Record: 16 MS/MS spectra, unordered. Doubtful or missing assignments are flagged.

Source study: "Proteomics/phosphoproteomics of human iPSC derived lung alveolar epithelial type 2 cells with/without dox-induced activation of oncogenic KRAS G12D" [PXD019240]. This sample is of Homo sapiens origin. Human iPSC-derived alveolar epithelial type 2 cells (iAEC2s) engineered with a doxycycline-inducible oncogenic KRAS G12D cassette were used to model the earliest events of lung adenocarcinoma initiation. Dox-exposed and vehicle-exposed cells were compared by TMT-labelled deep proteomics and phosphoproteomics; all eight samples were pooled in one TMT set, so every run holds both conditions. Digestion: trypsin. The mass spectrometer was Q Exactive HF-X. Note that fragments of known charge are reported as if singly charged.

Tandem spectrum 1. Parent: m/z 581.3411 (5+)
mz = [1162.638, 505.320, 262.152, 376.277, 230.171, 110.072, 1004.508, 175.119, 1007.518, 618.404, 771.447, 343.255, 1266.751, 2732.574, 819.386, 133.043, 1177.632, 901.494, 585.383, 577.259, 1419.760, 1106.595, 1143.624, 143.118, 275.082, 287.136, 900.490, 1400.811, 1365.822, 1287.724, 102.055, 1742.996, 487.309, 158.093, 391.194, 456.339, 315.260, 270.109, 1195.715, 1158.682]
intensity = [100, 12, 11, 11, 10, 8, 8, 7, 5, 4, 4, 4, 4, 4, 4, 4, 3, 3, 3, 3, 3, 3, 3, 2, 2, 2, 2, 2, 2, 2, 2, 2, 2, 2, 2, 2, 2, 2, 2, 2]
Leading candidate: AVANSRPAK(tmt)AAVHLEGK(tmt)IEQAQR [0.90]
Marked peaks:
102.055,immonium E
110.072,immonium H
143.118,a2+
158.093,y1-NH3+
175.119,y1+
230.171,tag ion
1158.682,y8+
1195.715,b10+
1266.751,b11+
1287.724,y9+
1365.822,b12+
1400.811,y10+
2732.574,y21+

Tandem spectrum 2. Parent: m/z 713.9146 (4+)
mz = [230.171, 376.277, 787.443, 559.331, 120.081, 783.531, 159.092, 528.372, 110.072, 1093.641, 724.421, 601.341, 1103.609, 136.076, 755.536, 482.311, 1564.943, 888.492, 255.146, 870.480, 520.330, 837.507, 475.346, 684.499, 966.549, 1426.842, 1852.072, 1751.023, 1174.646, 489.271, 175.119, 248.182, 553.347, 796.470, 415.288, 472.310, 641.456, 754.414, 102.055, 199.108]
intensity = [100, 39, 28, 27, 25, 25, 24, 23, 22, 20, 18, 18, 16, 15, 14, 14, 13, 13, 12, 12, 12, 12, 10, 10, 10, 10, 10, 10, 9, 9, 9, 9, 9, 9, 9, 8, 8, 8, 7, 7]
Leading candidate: (tmt)-TLDIDTLTWNK(tmt)PSLSGVAPLPR [0.99]
Marked peaks:
159.092,immonium W
175.119,y1+
230.171,tag ion
255.146,y2-NH3+
482.311,y4+
553.347,y5+
559.331,b3+
787.443,b5+
796.470,y8+
870.480,b6-H2O+
888.492,b6+
1093.641,y11+
1564.943,y13+
1751.023,y14+
1852.072,y15+

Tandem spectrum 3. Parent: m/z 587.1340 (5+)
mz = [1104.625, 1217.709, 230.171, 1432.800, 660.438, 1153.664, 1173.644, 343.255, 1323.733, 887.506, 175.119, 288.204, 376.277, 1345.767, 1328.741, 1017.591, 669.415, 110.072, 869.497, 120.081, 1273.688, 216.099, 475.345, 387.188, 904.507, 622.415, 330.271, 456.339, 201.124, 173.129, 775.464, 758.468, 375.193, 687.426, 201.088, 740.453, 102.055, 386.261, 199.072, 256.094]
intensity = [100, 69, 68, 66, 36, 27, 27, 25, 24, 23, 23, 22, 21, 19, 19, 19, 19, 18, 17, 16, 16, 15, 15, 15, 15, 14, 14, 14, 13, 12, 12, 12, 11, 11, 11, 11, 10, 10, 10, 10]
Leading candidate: ESLK(tmt)AELGTDLLSQLSLEDQK(tmt)R [0.99]
Marked peaks:
102.055,a1+
173.129,int. SL-CO
175.119,y1+
199.072,b2-H2O+
201.088,int. AE
201.124,int. SL
216.099,int. SQ
230.171,tag ion
387.188,int. LGTD
660.438,y3+
669.415,b4-H2O+
687.426,b4+
740.453,b5-H2O+
758.468,b5+
775.464,y4+
869.497,b6-H2O+
887.506,b6+
904.507,y5+
1017.591,y6+
1104.625,y7+
1217.709,y8+
1273.688,b10+
1328.741,y9-NH3+
1345.767,y9+
1432.800,y10+

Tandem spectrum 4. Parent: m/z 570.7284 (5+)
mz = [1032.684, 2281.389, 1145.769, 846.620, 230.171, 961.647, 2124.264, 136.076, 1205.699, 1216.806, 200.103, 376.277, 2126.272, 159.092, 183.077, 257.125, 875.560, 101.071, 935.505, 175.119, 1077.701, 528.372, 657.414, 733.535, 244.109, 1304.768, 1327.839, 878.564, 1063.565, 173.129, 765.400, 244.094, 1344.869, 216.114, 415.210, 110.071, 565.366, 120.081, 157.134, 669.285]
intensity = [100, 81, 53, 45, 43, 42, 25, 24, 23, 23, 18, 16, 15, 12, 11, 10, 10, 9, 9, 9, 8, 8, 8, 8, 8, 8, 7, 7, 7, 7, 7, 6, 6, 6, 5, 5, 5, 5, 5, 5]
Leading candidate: AQGWQGLK(tmt)EYDQALADLK(tmt)K(tmt) [0.99]
Marked peaks:
101.071,immonium Q
136.076,immonium Y
159.092,immonium W
183.077,b2-NH3+
200.103,b2+
216.114,int. GW-CO
230.171,tag ion
244.094,int. DQ
244.109,int. GW
257.125,b3+
376.277,y1+
528.372,int. GLK(tmt)
657.414,int. GLK(tmt)E
733.535,y2+
765.400,int. K(tmt)EYD
846.620,y3+
961.647,y4+
1032.684,y5+
1145.769,y6+
1216.806,y7+
1327.839,y8-NH3+
1344.869,y8+

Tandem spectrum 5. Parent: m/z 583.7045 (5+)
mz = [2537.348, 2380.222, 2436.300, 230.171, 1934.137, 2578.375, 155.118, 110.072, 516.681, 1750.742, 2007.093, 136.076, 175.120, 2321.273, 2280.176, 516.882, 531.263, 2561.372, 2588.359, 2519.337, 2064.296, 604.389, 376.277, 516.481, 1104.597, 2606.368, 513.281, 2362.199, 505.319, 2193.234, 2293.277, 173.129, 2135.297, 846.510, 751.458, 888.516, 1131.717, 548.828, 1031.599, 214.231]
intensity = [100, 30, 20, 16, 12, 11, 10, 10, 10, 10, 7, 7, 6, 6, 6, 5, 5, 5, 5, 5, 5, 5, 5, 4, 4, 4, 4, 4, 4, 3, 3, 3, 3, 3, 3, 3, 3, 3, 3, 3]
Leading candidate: (tmt)-SGK(tmt)N(deam)SQEDSEDSEDK(tmt)DVK(tmt) [0.55]; anything else [0.45]
Marked peaks:
230.171,tag ion
376.277,y1+
846.510,b4+

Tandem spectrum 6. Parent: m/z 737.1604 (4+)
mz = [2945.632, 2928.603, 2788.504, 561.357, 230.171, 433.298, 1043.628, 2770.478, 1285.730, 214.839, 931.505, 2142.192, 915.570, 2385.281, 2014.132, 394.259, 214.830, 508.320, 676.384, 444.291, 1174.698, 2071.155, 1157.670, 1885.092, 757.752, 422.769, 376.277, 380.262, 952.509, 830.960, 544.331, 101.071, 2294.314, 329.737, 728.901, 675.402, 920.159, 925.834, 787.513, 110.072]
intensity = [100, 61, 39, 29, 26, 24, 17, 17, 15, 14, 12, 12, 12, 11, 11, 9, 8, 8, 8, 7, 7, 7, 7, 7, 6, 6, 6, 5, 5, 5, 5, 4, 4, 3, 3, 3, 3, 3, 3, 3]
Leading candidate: (tmt)-K(tmt)AEGAQNQGQK(tmt)GEGAQN(deam)QGK(tmt) [0.95]
Marked peaks:
101.071,immonium Q
230.171,tag ion
329.737,b2++
376.277,y1+
394.259,b3++
422.769,b4++
433.298,y2+
544.331,y3-NH3+
561.357,y3+
676.384,y4+
787.513,b3+
830.960,y12++
915.570,b5+
1043.628,b6+
1157.670,b7+
1285.730,b8+
1885.092,b12+
2014.132,b13+
2071.155,b14+
2142.192,b15+
2385.281,b17+
2945.632,parent+

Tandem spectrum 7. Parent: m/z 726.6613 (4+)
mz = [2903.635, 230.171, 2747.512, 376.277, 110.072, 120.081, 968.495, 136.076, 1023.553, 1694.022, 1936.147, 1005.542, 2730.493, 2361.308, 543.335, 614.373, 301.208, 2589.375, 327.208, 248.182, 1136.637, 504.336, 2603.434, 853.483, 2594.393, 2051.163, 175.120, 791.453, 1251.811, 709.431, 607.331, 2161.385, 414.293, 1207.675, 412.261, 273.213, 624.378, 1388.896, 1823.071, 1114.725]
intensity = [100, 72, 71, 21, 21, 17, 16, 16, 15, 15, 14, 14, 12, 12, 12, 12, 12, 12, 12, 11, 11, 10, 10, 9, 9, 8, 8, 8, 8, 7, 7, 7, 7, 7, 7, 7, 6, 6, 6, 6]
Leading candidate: (tmt)-ALEAAN(-nh3)GELEVK(tmt)IRDWYQK(tmt) [0.70]; anything else [0.30]
Marked peaks:
136.076,immonium Y
230.171,tag ion
273.213,a1+
301.208,b1+
376.277,y1+
414.293,b2+
504.336,y2+
543.335,b3+
614.373,b4+
853.483,y4+
968.495,b8+
1136.637,y15-H2O++
1694.022,y9+
1823.071,y10+
1936.147,b14+
2051.163,b15+
2361.308,y16+
2603.434,y18+
2903.635,parent+

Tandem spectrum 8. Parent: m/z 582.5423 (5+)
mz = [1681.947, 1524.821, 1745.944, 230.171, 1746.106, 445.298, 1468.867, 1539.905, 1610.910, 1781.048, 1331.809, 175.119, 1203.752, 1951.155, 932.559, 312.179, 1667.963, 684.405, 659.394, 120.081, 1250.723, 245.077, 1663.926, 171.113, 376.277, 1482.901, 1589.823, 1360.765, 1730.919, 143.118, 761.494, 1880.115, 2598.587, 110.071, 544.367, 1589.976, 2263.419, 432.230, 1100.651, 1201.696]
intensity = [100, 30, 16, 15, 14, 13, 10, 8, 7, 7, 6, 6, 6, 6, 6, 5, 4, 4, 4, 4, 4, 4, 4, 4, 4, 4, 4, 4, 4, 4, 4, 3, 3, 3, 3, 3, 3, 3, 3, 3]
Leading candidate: SK(tmt)VDEAVAVLQAHQAK(tmt)EAAQK(tmt) [0.99]
Marked peaks:
110.071,immonium H
230.171,tag ion
376.277,y1+
445.298,b2+
544.367,b3+
659.394,b4+
1203.752,y7+
1331.809,y8+
1468.867,y9+
1539.905,y10+
1667.963,y11+
1781.048,y12+
1880.115,y13+
1951.155,y14+

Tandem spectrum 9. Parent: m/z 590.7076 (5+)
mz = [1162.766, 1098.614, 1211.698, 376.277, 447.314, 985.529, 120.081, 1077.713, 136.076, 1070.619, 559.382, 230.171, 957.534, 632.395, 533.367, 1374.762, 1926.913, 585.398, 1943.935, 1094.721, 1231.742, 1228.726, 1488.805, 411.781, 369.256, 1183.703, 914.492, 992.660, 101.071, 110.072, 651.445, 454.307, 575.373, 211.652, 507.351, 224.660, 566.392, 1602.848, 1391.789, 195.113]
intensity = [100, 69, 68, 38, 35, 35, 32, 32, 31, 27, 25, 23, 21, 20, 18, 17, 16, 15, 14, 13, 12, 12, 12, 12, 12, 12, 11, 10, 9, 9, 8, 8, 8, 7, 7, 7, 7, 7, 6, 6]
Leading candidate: (tmt)-TSRPENAIIYNNN(-nh3)EDFQVGQAK(tmt) [0.60]; (tmt)-TSRPENAIIYNN(-nh3)NEDFQVGQAK(tmt) [0.10]; anything else [0.30]
Marked peaks (top candidate):
101.071,immonium Q
120.081,immonium F
136.076,immonium Y
230.171,tag ion
376.277,y1+
447.314,y2+
575.373,y3+
632.395,y4+
914.492,b6+
957.534,a7+
985.529,b7+
1070.619,a8+
1098.614,b8+
1183.703,a9+
1211.698,b9+
1374.762,b10+
1488.805,b11+
1602.848,b12+
1926.913,b15-NH3+
1943.935,b15+

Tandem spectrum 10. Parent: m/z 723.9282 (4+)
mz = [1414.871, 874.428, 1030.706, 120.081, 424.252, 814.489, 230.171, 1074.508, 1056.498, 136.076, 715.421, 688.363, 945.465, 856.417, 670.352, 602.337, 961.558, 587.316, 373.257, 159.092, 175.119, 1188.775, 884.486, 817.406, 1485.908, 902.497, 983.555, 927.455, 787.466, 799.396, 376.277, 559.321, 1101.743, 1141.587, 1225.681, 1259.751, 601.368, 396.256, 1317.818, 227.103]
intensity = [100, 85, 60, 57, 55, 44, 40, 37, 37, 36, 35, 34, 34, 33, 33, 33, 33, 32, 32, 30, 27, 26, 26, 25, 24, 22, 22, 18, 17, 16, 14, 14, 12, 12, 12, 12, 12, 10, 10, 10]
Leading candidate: (tmt)-KEDLVFIFWAPESAPLK(tmt)SK(tmt) [0.85]; K(tmt)EDLVFIFWAPESAPLK(tmt)SK(tmt) [0.15]
Marked peaks (top candidate):
120.081,immonium F
159.092,immonium W
230.171,tag ion
376.277,y1+
602.337,b3+
715.421,b4+
814.489,b5+
961.558,b6+
1030.706,y5+
1101.743,y6+
1188.775,y7+
1317.818,y8+
1414.871,y9+
1485.908,y10+

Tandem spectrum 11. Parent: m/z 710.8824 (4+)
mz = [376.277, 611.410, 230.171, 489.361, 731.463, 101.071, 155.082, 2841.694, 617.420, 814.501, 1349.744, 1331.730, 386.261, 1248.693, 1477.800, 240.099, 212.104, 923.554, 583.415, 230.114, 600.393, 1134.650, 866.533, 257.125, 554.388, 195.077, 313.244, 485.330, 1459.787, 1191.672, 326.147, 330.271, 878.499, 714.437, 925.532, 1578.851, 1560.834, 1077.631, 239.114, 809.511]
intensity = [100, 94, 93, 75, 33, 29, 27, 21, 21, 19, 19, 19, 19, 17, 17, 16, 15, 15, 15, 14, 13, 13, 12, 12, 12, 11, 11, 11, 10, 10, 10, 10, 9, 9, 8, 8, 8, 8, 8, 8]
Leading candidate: GPVK(tmt)PTGGPGGGGTQTQQQM(ox)NQLK(tmt) [0.99]
Marked peaks:
101.071,immonium Q
155.082,b2+
212.104,int. GGP
230.114,int. TQ
230.171,tag ion
257.125,int. QQ
326.147,int. PGGGG
376.277,y1+
489.361,y2+
554.388,int. PVK(tmt)
583.415,a4+
600.393,y3-NH3+
611.410,b4+
617.420,y3+
714.437,y4-NH3+
731.463,y4+
809.511,b6+
814.501,y5-CH4SO+
866.533,b7+
878.499,y5+
923.554,b8+
1077.631,b10+
1134.650,b11+
1191.672,b12+
1248.693,b13+
1331.730,b14-H2O+
1349.744,b14+
1459.787,b15-H2O+
1477.800,b15+
1560.834,b16-H2O+
1578.851,b16+

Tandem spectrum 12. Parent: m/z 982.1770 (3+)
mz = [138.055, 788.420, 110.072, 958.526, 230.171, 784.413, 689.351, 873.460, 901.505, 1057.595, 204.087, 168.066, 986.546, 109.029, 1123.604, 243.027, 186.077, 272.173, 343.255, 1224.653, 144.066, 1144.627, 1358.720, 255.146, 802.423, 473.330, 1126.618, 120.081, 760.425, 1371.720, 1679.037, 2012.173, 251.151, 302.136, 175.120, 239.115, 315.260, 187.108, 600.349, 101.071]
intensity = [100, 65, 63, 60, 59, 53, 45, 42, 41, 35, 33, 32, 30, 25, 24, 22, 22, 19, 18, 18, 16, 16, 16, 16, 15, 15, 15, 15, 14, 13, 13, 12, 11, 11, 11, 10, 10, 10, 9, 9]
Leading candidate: (tmt)-LGC(cam)EVLGVSVDSQFTHLAW(ox)INTPR [0.90]
Marked peaks:
101.071,immonium Q
110.072,immonium H
120.081,immonium F
175.120,y1+
187.108,int. VS
230.171,tag ion
239.115,int. TH
251.151,int. HL
255.146,y2-NH3+
272.173,y2+
302.136,int. SVD
315.260,a1+
343.255,b1+
600.349,y5+
689.351,b4+
760.425,a5+
784.413,y6-H2O+
788.420,b5+
802.423,y6+
873.460,y7+
901.505,b6+
958.526,b7+
986.546,y8+
1057.595,b8+
1123.604,y9+
1126.618,b9-H2O+
1144.627,b9+
1224.653,y10+
1358.720,b11+
1371.720,y11+

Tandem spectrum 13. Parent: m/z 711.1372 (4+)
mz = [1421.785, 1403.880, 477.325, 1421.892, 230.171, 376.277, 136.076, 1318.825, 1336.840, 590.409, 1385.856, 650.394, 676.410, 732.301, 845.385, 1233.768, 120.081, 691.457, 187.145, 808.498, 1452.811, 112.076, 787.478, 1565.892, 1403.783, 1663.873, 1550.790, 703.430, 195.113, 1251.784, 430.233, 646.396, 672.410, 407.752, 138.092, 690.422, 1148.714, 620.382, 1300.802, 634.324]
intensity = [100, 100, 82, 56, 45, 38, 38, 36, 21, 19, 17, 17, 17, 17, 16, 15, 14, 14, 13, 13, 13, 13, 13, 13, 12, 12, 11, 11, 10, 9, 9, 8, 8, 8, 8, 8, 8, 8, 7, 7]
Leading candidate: (tmt)-MS(ph)GFIYQGK(tmt)LPTTGMTITK(tmt) [0.95]
Marked peaks:
120.081,immonium F
136.076,immonium Y
230.171,tag ion
376.277,y1+
430.233,b2-H3PO4+
477.325,y2+
590.409,y3+
634.324,b4-H3PO4+
691.457,y4+
732.301,b4+
845.385,b5+
1452.811,b9-H3PO4+
1550.790,b9+
1565.892,b10-H3PO4+
1663.873,b10+

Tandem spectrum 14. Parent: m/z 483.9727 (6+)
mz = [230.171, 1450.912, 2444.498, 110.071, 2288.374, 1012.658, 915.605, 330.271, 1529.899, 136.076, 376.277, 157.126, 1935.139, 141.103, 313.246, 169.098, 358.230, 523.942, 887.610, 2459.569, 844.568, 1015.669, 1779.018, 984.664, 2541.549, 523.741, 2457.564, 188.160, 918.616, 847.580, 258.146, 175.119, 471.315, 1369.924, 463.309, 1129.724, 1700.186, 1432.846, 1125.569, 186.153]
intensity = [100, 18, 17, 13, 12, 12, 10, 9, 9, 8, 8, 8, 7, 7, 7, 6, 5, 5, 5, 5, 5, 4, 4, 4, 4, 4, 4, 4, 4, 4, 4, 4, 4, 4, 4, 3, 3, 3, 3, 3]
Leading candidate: K(tmt)PAEK(tmt)K(tmt)PTTEEK(tmt)K(tmt)PAA [0.45]; (tmt)-KPAEK(tmt)K(tmt)PTTEEK(tmt)K(tmt)PAA [0.40]
Marked peaks (top candidate):
230.171,tag ion
258.146,y3+
330.271,a1+
984.664,a5+
1012.658,b5+
1369.924,b6+
1432.846,y9+
1529.899,y10+
2444.498,y14+
2541.549,y15+

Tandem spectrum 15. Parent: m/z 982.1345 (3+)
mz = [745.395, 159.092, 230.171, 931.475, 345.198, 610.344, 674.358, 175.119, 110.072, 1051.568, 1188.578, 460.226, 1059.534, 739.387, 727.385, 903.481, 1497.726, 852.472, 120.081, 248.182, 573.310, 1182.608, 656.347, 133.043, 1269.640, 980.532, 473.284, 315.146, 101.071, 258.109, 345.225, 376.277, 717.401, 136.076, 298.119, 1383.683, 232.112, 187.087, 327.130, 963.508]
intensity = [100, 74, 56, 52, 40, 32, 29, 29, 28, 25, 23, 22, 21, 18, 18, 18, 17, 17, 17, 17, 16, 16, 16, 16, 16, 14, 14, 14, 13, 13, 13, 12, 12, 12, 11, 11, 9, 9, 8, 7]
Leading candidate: (tmt)-N(deam)DITAWQEC(cam)VNNSMAQLEHQAVR [0.99]
Marked peaks:
101.071,immonium Q
110.072,immonium H
133.043,immonium C(cam)
159.092,immonium W
175.119,y1+
230.171,tag ion
258.109,int. QE
315.146,int. WQ
345.198,b1+
345.225,y3+
460.226,b2+
473.284,y4+
573.310,b3+
610.344,y5+
656.347,b4-H2O+
674.358,b4+
717.401,a5+
727.385,b5-H2O+
739.387,y6+
745.395,b5+
852.472,y7+
903.481,a6+
931.475,b6+
963.508,y8-NH3+
980.532,y8+
1051.568,y9+
1059.534,b7+
1182.608,y10+
1188.578,b8+
1269.640,y11+
1383.683,y12+
1497.726,y13+

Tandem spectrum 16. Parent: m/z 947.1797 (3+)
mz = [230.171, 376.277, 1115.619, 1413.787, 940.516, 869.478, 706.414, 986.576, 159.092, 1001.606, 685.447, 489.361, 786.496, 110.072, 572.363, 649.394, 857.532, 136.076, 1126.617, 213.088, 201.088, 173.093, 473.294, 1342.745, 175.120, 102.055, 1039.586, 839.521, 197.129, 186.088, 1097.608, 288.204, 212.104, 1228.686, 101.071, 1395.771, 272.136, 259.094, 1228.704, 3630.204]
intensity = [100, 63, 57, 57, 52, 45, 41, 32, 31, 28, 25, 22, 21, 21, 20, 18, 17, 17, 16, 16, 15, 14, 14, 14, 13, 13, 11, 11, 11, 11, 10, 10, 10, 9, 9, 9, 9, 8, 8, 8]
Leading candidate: DK(tmt)VLTAEELNAAQTSVAYGC(cam)IK(tmt) [0.99]
Marked peaks:
101.071,immonium Q
102.055,immonium E
136.076,immonium Y
173.093,int. TA
186.088,int. NA
201.088,int. AE
230.171,tag ion
259.094,int. EE
376.277,y1+
473.294,b2+
489.361,y2+
572.363,b3+
649.394,y3+
685.447,b4+
706.414,y4+
786.496,b5+
839.521,b6-H2O+
857.532,b6+
869.478,y5+
940.516,y6+
986.576,b7+
1039.586,y7+
1097.608,b8-H2O+
1115.619,b8+
1126.617,y8+
1228.704,b9+
1342.745,b10+
1395.771,b11-H2O+
1413.787,b11+